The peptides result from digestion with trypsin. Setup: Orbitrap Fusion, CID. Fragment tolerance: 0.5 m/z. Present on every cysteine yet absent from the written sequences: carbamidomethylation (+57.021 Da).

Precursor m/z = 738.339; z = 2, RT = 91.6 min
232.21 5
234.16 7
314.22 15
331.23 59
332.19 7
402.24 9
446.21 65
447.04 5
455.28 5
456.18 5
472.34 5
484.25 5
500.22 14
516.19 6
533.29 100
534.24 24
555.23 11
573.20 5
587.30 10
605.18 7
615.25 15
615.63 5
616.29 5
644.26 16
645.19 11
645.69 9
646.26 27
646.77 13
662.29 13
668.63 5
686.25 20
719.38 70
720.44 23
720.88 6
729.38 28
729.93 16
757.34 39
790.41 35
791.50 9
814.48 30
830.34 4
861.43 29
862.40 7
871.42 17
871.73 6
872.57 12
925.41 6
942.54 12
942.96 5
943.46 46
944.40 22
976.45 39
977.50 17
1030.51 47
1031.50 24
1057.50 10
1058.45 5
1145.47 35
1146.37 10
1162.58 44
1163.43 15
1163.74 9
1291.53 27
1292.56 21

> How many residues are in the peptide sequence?
13 residues.

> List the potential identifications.
- AIEWDAAWSDPSK (prob. 0.99)

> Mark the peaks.
y2 (234.16) | b3 (314.22) | y3 (331.23) | y4 (446.21) | y4+i (447.04) | a4 (472.34) | b4 (500.22) | y5-17 (516.19) | y5 (533.29) | y5+i (534.24) | a5 (587.30) | b5 (615.25) | y11^2 (646.26) | b6 (686.25) | y6 (719.38) | y6+i (720.44) | b7 (757.34) | y7 (790.41) | y7+i (791.50) | y8 (861.43) | y8+i (862.40) | b8-18 (925.41) | b8 (943.46) | b8+i (944.40) | y9 (976.45) | y9+i (977.50) | b9 (1030.51) | b9+i (1031.50) | b10 (1145.47) | b10+i (1146.37) | y10 (1162.58) | y10+i (1163.43) | y11 (1291.53) | y11+i (1292.56)

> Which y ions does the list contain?
y2, y3, y4, y5, y6, y7, y8, y9, y10 and y11.

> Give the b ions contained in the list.
b3, b4, b5, b6, b7, b8, b9 and b10.

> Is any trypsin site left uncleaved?
Zero missed sites.

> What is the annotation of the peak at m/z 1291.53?
That peak, m/z 1291.53, is y11: the last 11 residues (EWDAAWSDPSK), charge 1+.